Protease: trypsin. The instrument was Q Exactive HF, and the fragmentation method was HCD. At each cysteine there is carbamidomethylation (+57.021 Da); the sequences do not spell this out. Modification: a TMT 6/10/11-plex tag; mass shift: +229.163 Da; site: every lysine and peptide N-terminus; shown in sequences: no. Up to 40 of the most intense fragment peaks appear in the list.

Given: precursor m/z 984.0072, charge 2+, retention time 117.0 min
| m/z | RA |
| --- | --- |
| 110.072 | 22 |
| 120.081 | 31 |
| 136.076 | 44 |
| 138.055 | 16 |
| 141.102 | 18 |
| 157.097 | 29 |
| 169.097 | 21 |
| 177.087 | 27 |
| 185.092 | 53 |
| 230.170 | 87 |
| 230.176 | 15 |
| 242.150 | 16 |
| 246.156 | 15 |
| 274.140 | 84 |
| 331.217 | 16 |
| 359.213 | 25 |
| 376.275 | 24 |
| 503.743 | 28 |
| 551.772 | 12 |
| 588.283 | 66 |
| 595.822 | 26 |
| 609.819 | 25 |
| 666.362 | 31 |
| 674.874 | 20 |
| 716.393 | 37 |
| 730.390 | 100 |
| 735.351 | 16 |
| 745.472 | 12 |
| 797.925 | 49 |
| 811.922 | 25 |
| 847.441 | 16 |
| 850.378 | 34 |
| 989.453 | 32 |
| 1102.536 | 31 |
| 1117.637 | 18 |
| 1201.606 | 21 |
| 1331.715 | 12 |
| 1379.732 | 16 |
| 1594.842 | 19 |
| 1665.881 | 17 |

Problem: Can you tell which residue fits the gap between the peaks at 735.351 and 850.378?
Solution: The two peaks differ by 115.027; this matches aspartate (D), residue mass 115.027.

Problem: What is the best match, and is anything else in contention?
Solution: ENDFDRLVLQYAPSA (0.99)

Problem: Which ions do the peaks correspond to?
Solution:
120.081,immonium F
136.076,immonium Y
141.102,internal-AP-CO
157.097,internal-PS-CO
169.097,internal-AP
177.087,y2
185.092,internal-PS
230.170,whole tag
242.150,internal-LQ
274.140,y3
331.217,a1
359.213,b1
551.772,b7-NH3^2
588.283,b3
609.819,b8^2
666.362,b9^2
730.390,b10^2
735.351,b4
811.922,b11^2
847.441,b12^2
850.378,b5
989.453,b6-NH3
1102.536,b7-NH3
1117.637,y10
1201.606,b8-NH3
1331.715,b9
1379.732,y12

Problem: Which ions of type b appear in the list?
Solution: b1, b3, b4, b5, b8, b9, b10, b11 and b12.

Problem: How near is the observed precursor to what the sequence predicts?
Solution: Calc. m/z 984.0072, error 0.0 ppm.

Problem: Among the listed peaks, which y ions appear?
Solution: y2, y3, y10 and y12.

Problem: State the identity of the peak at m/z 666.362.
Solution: The peak at m/z 666.362 is assigned to b9^2, which represents the first 9 residues (ENDFDRLVL), charge 2+.